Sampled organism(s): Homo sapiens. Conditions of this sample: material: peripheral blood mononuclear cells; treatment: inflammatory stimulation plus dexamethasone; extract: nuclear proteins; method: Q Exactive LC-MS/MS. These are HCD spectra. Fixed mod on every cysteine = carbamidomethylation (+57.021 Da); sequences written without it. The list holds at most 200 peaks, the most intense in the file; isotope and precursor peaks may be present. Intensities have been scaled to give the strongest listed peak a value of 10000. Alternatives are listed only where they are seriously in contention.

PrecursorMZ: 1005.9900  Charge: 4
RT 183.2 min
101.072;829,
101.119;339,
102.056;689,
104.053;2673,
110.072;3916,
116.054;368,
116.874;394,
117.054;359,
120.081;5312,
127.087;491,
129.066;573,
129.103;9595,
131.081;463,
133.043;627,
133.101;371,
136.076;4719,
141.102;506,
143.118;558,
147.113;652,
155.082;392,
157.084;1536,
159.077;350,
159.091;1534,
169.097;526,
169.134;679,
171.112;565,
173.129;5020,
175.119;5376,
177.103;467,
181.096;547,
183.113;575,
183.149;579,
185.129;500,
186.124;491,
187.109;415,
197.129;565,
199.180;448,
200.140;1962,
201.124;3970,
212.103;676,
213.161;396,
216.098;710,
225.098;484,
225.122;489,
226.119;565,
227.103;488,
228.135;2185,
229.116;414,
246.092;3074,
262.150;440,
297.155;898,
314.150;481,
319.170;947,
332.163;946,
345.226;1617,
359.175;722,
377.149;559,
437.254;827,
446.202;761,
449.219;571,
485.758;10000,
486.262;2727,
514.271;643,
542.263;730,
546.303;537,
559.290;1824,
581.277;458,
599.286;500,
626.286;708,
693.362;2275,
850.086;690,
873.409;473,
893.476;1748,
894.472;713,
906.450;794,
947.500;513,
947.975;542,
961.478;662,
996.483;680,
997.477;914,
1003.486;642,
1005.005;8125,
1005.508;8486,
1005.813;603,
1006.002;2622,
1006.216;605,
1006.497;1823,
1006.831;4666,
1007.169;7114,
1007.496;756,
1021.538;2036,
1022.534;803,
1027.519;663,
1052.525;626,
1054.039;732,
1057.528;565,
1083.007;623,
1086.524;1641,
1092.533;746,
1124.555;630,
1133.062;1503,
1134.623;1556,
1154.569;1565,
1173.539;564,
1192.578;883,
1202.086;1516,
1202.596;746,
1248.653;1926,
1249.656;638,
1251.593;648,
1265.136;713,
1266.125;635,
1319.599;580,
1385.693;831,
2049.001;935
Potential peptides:
* SLMNLGMSSSLNQQGAHSALSSASTSSHNLQSIFNIGSR at M+1	fair
* SLMNLGMSSSLNQQGAHSALSSASTSSHN[+0.9840]LQSIFNIGSR	speculative
Source protein: Matrin-3 (MATR3, P43243)
Protein's organism: Homo sapiens
Precursor neutral mass: 4019.931 Da (M+1 peak)
Labelled peaks for the first candidate:
* 101.07 = Q immonium
* 104.05 = M immonium
* 110.07 = H immonium
* 120.08 = F immonium
* 173.13 = a2
* 175.12 = y1
* 183.11 = b2-H2O
* 201.12 = b2
* 262.15 = y2
* 314.15 = b3-H2O
* 319.17 = y3
* 332.16 = b3
* 359.18 = int LMN
* 446.20 = b4
* 542.26 = b5-NH3
* 546.30 = y5
* 559.29 = b5
* 599.29 = b6-NH3
* 693.36 = y6
* 893.48 = y8
* 894.47 = y8 M+1
* 1021.54 = y9
* 1022.53 = y9 M+1
* 1092.53 = b22-H2O²⁺
* 1134.62 = y10
* 1154.57 = y34³⁺
* 1192.58 = y23-NH3²⁺
* 1248.65 = y11
* 1249.66 = y11 M+1
* 1265.14 = y25²⁺